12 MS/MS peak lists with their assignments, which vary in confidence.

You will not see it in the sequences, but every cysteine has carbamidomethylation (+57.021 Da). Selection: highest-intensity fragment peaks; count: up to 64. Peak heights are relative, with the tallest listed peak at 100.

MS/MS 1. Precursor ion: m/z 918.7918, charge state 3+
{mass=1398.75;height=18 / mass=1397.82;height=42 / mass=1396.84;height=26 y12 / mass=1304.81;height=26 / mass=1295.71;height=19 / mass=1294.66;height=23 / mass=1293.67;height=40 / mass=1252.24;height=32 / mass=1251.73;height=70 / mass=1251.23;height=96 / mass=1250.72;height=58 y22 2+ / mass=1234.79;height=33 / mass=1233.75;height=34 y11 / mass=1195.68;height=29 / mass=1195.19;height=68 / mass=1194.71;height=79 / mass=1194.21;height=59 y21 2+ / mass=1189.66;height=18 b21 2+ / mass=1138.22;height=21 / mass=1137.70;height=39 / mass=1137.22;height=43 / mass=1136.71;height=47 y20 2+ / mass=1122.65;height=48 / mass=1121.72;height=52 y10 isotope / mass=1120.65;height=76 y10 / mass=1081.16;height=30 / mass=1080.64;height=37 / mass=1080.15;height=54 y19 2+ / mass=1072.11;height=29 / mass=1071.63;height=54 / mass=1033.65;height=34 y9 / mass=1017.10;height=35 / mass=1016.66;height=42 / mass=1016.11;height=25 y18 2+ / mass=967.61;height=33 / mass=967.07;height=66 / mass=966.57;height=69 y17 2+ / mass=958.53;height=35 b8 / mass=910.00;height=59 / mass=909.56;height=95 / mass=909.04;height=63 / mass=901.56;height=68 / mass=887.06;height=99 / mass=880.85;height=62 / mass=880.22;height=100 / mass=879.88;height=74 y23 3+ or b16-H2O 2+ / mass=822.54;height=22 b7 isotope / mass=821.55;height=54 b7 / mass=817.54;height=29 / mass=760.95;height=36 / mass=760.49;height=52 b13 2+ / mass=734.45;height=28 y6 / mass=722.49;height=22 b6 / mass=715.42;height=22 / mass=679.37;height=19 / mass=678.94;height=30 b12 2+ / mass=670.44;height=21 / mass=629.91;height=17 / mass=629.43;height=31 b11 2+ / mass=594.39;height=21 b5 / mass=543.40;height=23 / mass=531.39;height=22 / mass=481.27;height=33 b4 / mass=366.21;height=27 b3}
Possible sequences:
- DHLDIQVHGNQVYISGNKTEEVEK as its M+2 isotope, 0.99
Molecular formula: C118H186N34O42 | Calculated monoisotopic mass: 2751.3464 Da | Matched intensity: 35% | Observed mass: 2753.354 Da (M+2 peak) | Order taken from the database: D1-H2, G9-Q11, G16-K18, T19-E21, V22-K24

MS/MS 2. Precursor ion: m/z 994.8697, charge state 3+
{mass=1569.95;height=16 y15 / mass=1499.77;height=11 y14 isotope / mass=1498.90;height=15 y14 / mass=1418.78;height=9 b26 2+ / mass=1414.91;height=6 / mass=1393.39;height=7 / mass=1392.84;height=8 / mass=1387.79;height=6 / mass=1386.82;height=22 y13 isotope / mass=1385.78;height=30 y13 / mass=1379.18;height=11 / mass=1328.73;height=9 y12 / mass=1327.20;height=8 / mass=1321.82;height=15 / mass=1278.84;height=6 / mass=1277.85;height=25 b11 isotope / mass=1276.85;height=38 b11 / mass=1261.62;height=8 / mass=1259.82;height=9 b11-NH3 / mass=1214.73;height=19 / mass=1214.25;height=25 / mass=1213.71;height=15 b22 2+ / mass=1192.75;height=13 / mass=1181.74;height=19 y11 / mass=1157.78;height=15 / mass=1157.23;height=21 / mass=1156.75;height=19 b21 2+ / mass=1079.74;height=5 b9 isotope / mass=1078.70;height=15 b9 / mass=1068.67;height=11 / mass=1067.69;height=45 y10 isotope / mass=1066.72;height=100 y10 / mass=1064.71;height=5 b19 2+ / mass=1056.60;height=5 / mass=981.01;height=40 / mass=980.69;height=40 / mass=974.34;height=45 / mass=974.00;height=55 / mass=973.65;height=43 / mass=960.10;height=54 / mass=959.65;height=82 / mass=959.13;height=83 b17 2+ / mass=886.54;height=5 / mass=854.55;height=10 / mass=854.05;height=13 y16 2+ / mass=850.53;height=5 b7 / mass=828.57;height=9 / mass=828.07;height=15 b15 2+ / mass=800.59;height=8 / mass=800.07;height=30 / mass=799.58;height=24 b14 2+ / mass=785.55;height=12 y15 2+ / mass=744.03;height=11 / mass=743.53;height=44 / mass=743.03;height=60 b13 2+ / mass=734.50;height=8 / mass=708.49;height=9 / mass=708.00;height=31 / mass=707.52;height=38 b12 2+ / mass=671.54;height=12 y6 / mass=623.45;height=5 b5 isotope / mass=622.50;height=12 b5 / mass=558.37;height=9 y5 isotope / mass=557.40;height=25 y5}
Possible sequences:
- [Carbamyl]-RPIVIPMDIVVHAIGM[Oxidation]DPNALNPEIAK, 0.75
Observed mass: 2981.587 Da

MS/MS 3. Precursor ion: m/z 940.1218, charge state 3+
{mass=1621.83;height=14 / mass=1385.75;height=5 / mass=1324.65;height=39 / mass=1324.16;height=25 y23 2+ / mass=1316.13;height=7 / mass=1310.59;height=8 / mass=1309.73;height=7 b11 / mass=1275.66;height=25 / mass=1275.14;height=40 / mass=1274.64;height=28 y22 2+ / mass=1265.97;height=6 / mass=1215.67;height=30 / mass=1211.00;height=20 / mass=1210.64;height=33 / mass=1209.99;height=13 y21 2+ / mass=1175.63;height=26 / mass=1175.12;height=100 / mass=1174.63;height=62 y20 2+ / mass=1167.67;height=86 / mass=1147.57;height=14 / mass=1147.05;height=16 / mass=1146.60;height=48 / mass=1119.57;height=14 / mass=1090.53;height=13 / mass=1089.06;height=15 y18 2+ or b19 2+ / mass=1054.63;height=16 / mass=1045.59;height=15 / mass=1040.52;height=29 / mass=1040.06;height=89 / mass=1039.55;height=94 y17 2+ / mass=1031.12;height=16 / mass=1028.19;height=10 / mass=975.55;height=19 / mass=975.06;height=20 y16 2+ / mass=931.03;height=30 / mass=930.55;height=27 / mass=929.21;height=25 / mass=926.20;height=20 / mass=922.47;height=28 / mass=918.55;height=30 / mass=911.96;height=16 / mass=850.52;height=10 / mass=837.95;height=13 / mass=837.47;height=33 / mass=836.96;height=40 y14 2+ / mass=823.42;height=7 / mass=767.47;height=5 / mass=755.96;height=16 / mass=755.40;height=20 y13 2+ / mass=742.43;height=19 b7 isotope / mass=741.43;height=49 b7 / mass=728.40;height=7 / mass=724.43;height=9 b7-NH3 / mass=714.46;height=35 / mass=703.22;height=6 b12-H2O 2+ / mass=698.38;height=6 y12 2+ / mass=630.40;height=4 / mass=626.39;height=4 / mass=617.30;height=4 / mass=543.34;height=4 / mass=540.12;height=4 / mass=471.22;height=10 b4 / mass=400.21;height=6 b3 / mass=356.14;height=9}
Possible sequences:
- [Carbamyl]-QVEAGNVEYLYNPELATNQHINMK, 0.40
Observed mass: 2817.344 Da

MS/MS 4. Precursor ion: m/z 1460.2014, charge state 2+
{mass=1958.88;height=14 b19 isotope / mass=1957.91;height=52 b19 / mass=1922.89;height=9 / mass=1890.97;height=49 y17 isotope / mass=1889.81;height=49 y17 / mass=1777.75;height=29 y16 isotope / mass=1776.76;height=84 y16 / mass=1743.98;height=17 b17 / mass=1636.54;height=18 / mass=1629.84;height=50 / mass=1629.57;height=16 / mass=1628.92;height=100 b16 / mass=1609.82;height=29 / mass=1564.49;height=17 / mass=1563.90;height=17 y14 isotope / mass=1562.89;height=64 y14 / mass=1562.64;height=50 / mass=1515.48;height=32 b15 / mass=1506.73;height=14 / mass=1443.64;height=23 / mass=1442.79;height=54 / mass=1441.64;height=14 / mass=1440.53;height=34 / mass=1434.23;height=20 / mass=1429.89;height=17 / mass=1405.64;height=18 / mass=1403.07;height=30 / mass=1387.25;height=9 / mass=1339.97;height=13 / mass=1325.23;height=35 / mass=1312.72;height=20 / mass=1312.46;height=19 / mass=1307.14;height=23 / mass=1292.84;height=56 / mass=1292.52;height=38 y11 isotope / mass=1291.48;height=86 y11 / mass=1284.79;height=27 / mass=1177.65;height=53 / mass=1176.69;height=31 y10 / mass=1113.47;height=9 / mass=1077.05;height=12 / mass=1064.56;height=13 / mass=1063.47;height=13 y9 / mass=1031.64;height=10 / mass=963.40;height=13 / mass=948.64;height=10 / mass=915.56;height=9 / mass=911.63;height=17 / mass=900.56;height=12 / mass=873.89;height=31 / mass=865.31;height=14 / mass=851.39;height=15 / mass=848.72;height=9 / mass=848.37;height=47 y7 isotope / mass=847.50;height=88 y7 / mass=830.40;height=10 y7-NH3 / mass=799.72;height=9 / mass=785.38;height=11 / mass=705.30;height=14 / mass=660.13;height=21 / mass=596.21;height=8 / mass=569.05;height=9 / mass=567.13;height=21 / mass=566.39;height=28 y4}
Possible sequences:
- DVTTDN[Deamidated]GNVILDVTGLDLTDPLAMEMR, 0.65
- DVTTDNGN[Deamidated]VILDVTGLDLTDPLAMEMR, 0.15
Observed mass: 2918.388 Da

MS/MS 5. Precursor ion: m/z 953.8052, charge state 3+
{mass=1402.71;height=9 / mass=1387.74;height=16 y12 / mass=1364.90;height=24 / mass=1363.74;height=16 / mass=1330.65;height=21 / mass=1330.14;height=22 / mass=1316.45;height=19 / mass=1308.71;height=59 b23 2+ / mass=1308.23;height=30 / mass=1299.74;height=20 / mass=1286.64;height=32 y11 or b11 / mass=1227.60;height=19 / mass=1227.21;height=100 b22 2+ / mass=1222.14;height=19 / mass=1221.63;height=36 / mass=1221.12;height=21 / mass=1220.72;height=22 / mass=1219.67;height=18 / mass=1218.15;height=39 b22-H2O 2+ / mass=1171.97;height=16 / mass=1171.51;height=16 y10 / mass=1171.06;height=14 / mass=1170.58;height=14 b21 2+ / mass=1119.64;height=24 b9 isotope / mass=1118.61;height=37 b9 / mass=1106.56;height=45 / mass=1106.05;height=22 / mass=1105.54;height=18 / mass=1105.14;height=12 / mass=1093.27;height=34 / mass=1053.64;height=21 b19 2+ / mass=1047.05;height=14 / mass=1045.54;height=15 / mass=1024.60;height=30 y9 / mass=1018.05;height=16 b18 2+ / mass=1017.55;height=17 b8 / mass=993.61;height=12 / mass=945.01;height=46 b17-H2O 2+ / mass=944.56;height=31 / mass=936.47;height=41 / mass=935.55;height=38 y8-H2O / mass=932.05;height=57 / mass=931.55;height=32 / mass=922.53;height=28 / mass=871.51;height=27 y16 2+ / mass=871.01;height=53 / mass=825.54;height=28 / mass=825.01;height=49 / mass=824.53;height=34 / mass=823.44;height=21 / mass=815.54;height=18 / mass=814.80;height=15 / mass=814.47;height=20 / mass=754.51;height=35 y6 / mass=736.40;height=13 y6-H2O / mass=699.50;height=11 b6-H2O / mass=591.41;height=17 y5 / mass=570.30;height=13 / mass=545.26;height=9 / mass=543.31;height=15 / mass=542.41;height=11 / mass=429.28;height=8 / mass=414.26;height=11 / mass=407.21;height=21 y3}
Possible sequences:
- FINLQTHYTPAGQ[Deamidated]TDFAQAYALYPK, 0.85
Molecular formula: C134H191N31O39 | Calculated monoisotopic mass: 2858.3915 Da | Matched intensity: 39% | Observed mass: 2858.394 Da | Order taken from the database: F1-Y8, P10-Q13, T14-D15, A17-Q18, P24-K25

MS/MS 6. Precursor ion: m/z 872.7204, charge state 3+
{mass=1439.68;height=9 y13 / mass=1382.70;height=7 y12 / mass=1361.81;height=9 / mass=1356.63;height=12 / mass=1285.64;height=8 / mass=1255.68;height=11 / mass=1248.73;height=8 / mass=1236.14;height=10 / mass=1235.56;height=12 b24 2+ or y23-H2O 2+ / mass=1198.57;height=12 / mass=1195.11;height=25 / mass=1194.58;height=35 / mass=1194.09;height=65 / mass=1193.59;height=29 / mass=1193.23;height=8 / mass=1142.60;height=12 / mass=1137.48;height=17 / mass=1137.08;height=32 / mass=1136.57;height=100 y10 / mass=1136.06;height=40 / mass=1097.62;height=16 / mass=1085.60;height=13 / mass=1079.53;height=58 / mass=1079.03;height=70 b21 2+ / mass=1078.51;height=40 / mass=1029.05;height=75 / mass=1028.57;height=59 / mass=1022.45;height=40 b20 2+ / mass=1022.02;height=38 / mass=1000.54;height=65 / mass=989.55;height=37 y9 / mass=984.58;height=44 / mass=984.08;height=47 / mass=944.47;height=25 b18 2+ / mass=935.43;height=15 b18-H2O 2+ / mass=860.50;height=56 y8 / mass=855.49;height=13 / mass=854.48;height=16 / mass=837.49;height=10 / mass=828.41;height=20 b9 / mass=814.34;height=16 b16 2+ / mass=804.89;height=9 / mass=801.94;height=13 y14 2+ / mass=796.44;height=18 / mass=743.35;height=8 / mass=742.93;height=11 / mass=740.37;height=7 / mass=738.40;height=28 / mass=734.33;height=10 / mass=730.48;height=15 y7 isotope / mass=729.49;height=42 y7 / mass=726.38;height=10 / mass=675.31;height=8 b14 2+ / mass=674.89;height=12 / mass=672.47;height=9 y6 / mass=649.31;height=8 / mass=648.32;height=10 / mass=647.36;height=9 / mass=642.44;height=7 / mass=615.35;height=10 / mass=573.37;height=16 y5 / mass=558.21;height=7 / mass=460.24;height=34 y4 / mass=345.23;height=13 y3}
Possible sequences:
- AGHGFN[Deamidated]AATGEYGDMFEMGVIDPTK, 0.70
- AGHGFNAATGEYGDMFEMGVIDPTK as its M+1 isotope, 0.15
Observed mass: 2615.139 Da

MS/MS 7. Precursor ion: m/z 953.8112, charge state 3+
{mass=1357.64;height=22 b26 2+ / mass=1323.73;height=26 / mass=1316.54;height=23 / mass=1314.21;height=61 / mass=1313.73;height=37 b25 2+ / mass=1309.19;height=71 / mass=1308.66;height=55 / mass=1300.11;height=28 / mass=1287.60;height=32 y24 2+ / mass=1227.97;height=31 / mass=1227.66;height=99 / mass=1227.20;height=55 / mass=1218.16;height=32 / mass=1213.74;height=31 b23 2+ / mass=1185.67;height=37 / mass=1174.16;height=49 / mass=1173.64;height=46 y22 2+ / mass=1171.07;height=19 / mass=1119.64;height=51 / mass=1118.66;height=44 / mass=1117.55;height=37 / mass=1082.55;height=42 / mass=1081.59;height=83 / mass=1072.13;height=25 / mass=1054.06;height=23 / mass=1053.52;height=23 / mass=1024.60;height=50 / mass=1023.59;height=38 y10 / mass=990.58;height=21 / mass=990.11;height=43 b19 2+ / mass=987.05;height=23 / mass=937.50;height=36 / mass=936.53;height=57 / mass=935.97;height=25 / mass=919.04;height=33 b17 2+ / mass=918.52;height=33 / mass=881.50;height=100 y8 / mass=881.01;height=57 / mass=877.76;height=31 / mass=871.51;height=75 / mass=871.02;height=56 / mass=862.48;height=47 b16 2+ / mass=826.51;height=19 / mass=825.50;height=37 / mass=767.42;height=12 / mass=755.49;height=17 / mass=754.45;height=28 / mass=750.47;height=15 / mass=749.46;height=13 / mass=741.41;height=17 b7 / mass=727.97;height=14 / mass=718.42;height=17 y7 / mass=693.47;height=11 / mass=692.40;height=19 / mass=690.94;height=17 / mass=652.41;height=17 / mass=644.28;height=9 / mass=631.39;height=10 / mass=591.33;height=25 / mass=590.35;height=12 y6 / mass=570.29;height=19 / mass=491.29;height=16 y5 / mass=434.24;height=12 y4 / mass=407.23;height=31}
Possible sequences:
- GDLDILNFALNAEHQ[Deamidated]AIAAYQVGAESK, 0.50
- GDLDILNFALN[Deamidated]AEHQAIAAYQVGAESK, 0.35
- GDLDILN[Deamidated]FALNAEHQAIAAYQVGAESK, 0.05
Observed mass: 2858.412 Da

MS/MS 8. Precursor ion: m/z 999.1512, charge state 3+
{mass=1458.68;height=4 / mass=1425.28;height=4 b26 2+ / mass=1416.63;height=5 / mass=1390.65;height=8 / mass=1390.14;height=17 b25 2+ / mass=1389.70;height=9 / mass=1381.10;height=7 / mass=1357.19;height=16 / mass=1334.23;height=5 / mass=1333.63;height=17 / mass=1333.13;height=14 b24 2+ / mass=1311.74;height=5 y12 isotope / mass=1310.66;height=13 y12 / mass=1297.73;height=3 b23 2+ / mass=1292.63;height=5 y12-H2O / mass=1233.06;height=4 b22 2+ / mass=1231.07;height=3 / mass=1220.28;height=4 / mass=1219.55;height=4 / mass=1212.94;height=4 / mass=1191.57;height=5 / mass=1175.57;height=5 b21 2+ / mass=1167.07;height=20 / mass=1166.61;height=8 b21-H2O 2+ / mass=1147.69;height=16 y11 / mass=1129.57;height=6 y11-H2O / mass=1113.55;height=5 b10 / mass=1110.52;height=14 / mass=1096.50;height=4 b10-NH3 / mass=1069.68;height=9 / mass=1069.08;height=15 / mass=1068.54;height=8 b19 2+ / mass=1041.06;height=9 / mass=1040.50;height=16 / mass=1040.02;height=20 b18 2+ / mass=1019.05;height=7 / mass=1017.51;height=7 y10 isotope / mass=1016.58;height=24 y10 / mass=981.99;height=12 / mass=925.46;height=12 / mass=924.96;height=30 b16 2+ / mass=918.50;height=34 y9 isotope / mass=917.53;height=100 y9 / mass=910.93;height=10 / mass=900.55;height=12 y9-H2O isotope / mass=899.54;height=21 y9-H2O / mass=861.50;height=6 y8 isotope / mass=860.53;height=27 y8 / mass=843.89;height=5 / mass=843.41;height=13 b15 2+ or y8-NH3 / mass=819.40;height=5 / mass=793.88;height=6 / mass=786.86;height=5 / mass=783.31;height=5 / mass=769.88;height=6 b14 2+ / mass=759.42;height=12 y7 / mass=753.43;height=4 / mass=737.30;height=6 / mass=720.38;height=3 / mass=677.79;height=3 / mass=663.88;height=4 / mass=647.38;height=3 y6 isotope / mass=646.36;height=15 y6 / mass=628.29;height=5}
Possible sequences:
- AIVN[Deamidated]GEYDHLPEQAFYMVGTIDEAIAK, 0.80
Observed mass: 2994.432 Da

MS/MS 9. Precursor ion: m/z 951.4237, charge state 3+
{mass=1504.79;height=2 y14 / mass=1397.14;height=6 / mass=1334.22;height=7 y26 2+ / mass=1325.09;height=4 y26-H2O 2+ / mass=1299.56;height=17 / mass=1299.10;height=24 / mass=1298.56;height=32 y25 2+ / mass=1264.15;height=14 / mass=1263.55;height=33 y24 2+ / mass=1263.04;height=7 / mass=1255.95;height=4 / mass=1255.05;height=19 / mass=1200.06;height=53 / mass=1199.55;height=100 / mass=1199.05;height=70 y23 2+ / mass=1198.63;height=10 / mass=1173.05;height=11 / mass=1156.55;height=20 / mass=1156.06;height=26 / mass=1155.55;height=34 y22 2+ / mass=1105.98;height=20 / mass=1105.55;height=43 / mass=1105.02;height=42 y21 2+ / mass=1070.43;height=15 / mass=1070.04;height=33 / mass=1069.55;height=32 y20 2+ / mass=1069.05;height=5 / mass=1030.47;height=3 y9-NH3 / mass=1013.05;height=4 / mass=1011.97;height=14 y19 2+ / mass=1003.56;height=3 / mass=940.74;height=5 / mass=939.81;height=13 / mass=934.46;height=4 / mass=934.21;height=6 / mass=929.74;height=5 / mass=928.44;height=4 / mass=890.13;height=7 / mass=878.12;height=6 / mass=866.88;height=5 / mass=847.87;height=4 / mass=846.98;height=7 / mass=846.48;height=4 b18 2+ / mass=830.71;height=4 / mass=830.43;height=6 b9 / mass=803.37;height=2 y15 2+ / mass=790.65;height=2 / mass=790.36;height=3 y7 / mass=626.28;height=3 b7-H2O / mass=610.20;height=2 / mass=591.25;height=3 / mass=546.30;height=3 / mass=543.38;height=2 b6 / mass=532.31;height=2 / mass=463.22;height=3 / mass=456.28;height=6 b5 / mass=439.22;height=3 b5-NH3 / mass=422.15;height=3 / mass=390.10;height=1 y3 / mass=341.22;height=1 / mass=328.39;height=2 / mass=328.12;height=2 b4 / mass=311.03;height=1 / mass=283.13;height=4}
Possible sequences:
- ANAAQSTADQAMSTANSANQ[Deamidated]KAEEANEK, 0.25
- ANAAQSTADQAMSTANSAN[Deamidated]QKAEEANEK, 0.20
- ANAAQSTADQAMSTANSANQKAEEAN[Deamidated]EK, 0.20
- ANAAQSTADQ[Deamidated]AMSTANSANQKAEEANEK, 0.10
Observed mass: 2851.249 Da

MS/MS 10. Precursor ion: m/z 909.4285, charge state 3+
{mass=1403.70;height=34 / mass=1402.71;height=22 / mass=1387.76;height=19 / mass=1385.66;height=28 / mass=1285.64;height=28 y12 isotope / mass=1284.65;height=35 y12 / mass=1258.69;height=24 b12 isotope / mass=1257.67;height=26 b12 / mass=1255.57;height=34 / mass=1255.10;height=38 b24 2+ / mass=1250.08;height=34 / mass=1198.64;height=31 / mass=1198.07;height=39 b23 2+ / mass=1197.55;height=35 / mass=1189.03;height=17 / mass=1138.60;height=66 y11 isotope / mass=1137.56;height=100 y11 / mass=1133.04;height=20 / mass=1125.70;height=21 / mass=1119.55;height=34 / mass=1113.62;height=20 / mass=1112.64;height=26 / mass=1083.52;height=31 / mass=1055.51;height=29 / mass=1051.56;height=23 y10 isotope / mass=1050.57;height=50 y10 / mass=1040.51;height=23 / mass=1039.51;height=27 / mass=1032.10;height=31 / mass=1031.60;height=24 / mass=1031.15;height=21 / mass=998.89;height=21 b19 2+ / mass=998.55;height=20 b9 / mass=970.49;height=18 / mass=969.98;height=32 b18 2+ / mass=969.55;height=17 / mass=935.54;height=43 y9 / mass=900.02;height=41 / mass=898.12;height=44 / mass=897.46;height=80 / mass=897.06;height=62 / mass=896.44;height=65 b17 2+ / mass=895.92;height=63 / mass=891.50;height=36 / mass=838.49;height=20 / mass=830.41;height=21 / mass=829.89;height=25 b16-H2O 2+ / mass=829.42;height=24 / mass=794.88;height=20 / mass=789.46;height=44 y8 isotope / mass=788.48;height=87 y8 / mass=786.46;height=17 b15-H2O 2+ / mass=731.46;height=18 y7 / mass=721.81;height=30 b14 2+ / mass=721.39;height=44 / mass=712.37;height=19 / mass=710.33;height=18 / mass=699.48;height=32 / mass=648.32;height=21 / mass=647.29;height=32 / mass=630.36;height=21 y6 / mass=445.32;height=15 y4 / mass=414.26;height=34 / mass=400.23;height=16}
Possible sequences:
- IGIFDN[Deamidated]HSLDGSNAFSDFGTNALNAK, 0.60
- IGIFDNHSLDGSN[Deamidated]AFSDFGTNALNAK, 0.20
Observed mass: 2725.264 Da

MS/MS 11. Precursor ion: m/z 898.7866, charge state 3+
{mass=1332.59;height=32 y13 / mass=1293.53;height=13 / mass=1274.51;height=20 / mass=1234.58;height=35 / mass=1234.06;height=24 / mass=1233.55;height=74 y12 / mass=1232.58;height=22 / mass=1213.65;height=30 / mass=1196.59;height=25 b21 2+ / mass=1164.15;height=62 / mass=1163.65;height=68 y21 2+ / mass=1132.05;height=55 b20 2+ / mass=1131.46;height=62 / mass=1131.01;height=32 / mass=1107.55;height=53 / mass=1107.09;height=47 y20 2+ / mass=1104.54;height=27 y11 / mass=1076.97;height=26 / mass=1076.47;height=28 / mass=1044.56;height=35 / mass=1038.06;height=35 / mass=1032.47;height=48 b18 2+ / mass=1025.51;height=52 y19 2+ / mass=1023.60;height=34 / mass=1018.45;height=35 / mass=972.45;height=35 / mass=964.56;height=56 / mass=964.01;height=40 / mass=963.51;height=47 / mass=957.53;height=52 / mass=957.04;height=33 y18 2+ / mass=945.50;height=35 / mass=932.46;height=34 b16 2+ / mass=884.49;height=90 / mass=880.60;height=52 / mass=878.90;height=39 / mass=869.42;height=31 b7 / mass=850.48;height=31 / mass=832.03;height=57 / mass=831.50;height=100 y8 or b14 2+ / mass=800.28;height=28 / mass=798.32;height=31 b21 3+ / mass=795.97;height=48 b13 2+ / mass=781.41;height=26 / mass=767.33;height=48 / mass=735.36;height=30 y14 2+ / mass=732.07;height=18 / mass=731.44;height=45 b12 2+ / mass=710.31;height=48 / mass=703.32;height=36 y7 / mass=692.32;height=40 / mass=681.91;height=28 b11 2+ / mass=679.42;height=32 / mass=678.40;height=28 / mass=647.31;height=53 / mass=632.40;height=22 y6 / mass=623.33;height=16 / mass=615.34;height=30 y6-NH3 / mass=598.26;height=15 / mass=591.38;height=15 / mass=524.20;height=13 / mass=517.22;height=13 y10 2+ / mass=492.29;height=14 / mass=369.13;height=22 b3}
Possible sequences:
- [Carbamyl]-ILVLYHSLWGHVEAMAQAEAEGAR, 0.70
Observed mass: 2693.338 Da

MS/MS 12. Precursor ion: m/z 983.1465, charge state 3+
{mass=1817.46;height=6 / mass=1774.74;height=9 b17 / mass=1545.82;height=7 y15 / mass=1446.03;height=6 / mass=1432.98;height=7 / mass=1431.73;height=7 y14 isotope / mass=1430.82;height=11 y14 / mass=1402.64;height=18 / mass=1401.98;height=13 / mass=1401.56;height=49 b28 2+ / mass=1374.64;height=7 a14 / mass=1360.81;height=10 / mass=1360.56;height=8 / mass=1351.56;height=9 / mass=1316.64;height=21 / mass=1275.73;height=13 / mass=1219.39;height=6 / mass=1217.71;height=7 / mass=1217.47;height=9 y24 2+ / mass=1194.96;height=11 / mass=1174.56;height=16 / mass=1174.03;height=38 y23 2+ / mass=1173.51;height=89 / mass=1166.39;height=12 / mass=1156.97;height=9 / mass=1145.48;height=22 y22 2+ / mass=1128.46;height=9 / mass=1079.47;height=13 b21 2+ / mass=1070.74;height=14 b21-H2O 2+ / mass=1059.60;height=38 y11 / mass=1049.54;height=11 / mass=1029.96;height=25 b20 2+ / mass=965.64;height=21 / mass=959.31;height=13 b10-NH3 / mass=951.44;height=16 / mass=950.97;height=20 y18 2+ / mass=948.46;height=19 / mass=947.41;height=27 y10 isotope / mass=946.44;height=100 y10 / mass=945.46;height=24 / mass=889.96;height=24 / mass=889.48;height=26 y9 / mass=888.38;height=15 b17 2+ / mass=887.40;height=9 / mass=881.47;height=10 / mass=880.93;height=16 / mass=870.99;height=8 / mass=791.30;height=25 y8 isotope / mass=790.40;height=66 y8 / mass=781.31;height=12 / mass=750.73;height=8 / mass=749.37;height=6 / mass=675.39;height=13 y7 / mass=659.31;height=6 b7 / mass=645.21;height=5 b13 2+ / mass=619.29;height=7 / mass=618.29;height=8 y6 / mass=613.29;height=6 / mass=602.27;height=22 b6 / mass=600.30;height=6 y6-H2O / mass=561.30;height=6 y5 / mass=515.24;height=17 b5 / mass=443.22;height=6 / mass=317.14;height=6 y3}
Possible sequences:
- ADTNLSGPGYANQIDAWNLGVN[Deamidated]GGLMGIK, 0.99
Molecular formula: C128H199N35O43S | Calculated monoisotopic mass: 2946.4182 Da | Matched intensity: 57% | Observed mass: 2946.418 Da | Order taken from the database: A1-L5, P8-A11, N12-Q13, A16-W17, L25-M26, G27-I28

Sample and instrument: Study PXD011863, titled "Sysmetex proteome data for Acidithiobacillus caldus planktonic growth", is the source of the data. The sample comes from Acidithiobacillus caldus. Part of a biomining project studying planktonic and mineral-attached (biofilm) cells of acidophilic bacteria during chalcopyrite bioleaching, alone or in combinations and inoculation orders. This dataset holds proteomes of planktonic Acidithiobacillus caldus cells. For digestion, trypsin was used. The mass spectrometer was LTQ Orbitrap Elite. Fragment tolerance: 0.5 m/z.